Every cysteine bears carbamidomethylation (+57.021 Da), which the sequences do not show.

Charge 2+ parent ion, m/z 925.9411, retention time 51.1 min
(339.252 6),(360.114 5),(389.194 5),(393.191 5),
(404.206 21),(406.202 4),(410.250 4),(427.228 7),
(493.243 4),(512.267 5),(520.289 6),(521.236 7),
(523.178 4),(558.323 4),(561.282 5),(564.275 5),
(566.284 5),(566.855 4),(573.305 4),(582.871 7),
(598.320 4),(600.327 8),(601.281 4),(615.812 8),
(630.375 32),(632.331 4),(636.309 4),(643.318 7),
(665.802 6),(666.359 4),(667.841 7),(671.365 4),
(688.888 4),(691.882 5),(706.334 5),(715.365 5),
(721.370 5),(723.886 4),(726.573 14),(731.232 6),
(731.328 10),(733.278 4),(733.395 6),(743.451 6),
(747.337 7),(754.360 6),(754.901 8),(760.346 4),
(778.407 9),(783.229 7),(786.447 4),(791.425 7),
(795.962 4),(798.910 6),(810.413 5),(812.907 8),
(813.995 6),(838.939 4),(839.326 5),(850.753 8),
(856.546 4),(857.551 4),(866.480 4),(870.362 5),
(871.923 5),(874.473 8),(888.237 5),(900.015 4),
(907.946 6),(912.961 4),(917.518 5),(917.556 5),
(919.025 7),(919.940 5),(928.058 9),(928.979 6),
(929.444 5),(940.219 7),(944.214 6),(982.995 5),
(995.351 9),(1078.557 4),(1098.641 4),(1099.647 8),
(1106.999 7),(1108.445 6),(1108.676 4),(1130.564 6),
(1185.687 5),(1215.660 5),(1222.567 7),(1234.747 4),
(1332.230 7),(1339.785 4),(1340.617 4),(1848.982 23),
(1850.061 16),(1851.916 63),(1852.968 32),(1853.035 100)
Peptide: LDYEDDEDLILLPCK
P(correct): 60%
Competing matches: none of these 40%
Identified fragments:
m/z 404.21: y3
m/z 630.38: y5
m/z 743.45: y6
m/z 856.55: y7
m/z 1215.66: y10
m/z 521.24: b4
m/z 995.35: b8
m/z 1108.45: b9
m/z 721.37: y12-H2O++
m/z 733.28: b6-H2O

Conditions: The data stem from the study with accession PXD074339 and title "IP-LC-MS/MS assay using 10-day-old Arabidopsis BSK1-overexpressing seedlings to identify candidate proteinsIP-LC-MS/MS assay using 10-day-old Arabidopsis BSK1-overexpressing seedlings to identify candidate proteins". The origin of the sample is Arabidopsis thaliana. The protein sample was treated with trypsin for digestion. The instrument was timsTOF Pro, and the fragmentation method was CID.